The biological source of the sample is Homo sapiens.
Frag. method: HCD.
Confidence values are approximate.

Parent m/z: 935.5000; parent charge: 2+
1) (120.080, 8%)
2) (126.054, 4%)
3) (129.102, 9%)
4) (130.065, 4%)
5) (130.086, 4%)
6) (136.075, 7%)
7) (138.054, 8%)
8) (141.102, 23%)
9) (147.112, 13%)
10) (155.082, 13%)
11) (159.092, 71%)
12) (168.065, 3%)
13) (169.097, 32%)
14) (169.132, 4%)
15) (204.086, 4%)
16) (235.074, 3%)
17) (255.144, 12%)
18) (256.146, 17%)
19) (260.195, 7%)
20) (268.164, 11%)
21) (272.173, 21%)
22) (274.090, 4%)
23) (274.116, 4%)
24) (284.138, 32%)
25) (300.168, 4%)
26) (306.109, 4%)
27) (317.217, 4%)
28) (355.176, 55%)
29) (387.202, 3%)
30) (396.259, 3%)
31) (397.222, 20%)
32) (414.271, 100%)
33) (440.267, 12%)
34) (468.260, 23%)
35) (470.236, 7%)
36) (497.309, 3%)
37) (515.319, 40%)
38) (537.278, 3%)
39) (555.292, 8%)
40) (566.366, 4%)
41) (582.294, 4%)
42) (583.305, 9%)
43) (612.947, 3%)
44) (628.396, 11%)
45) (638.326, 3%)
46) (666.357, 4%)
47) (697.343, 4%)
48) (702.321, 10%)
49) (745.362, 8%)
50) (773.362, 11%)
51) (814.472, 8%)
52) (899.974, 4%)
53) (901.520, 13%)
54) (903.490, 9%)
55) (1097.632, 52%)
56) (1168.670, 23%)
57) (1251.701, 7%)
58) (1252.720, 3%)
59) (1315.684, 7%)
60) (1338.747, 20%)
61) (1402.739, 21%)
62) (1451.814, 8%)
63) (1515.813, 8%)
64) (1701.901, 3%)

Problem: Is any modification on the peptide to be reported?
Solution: Yes. Reportable: oxidation on M6.

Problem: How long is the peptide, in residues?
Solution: 17 amino acid residues.

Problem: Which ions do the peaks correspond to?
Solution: 147.11 y1+ +K, 260.20 y2+ +L, 317.22 y3+ +G, 414.27 y4+ +P, 515.32 y5+ +T, 628.40 y6+ +I, 814.47 y7+ +W, 901.52 y8+ +S, 1097.63 y10+ +PV, 1168.67 y11+ +A, 1315.68 y12+ +M(ox), 1402.74 y13+ +S, 1515.81 y14+ +L, 1701.90 y15+ +W, 899.97 y16++ +P, 169.10 b2+ +AP, 355.18 b3+ +W, 468.26 b4+ +L, 555.29 b5+ +S, 702.32 b6+ +M(ox), 773.36 b7+ +A, 129.10 y1-H2O+, 130.09 y1-NH3+, 396.26 y4-H2O+, 497.31 y5-H2O+, 1251.70 y12-CH4SO+, 1451.81 y14-CH4SO+, 537.28 b5-H2O+, 638.33 b6-CH4SO+, 141.10 a2+, 440.27 a4+, 155.08 int(PG), 235.07 int(SM(ox)), 256.15 int(PW-CO), 268.16 int(APV), 272.17 int(WL-CO), 274.12 int(SW), 284.14 int(PW), 300.17 int(WL), 306.11 int(SM(ox)A), 387.20 int(WLS), 397.22 int(PWL), 470.24 int(PVSW), 159.09 immonium W

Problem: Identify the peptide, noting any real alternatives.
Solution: APWLSM(ox)APVSWITPGLK (very high, 99%)

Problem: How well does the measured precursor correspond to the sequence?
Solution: m/z (calc) = 935.5002; error = -0.2 ppm.

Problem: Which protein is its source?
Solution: Alpha-1B-glycoprotein (A1BG, P04217), residues 118 to 134.

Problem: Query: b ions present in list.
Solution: b2, b3, b4, b5, b6 and b7.